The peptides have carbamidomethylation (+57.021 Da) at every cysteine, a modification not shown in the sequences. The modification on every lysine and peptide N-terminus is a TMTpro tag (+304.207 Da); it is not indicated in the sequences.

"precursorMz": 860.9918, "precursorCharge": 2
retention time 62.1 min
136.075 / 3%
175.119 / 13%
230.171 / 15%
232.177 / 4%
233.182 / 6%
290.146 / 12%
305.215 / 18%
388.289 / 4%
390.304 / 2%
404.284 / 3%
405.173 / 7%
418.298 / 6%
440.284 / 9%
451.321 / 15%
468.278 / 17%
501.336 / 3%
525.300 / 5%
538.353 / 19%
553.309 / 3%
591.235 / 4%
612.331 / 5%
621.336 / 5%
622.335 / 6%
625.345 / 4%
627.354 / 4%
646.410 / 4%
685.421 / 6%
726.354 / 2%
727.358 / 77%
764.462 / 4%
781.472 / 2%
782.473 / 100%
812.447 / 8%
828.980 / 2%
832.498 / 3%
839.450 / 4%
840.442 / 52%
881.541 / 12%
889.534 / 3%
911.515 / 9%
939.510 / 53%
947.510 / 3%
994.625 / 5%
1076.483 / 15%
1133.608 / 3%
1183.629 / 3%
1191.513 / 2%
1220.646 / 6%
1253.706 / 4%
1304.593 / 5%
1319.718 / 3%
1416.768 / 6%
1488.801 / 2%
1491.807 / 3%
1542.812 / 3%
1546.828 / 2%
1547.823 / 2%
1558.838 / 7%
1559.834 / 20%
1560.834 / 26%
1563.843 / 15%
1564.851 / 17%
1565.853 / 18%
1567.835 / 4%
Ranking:
* YGSDIVPFSK (secure)
Modified residues: only the fixed ones; Formula: C68[13C]14H127N13[15N]4O22; Calculated monoisotopic mass: 1719.9693 Da; Mass error: -0.1 ppm; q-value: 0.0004; Protein: X-ray repair cross-complementing protein 5 (XRCC5, P13010); Position in protein: 316-325; Protein's organism: Homo sapiens; Order not shown by the fragments: none
Assigned peaks:
136.075,immonium Y
305.215,intact tag
440.284,a1
451.321,y1
468.278,b1
525.300,b2
538.353,y2
612.331,b3
627.354,y9 2+
685.421,y3
727.358,b4
764.462,y4-H2O
782.473,y4
812.447,a5
840.442,b5
881.541,y5
911.515,a6
939.510,b6
994.625,y6
1183.629,b8
1253.706,y9

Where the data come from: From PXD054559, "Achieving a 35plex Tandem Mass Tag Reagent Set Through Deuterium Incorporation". Source species: Homo sapiens. Conditions of this sample: material: cells. The proteins underwent trypsin digestion. Fragmentation technique: HCD.